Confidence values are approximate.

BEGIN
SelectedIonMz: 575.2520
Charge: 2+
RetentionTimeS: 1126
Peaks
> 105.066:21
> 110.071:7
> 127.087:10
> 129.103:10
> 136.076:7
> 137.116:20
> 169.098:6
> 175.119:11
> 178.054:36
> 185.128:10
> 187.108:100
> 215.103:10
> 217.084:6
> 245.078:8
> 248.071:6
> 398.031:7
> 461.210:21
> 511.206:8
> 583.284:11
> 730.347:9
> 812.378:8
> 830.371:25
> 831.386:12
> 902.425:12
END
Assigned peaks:
110.071,imm. H
185.128,y1
248.071,b2
583.284,y5
730.347,y6
831.386,y7
902.425,y8
Peptide: SC(+57.02)ATFSSSHR(+10.01) [99%]
PTMs: carbamidomethylation on C2 and a heavy SILAC label on R10 | Precursor error: -1.2 ppm | Share of listed intensity explained: 18% | Protein: Protein transport protein Sec31A (SEC31A, O94979) | Observed mass: 1148.489 Da | Residues whose order the peaks leave open: S1-C2, S6-H9

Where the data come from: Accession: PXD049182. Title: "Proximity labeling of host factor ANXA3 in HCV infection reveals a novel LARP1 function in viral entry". The sample: organism: Homo sapiens; hepatitis C virus; strain: Huh7.5; material: cell lysate streptavidin pull-down; extract: biotinylated proteins, streptavidin enrichment, in-gel trypsin digest. The peptides result from digestion with trypsin. Instrument and fragmentation method: Q Exactive, HCD.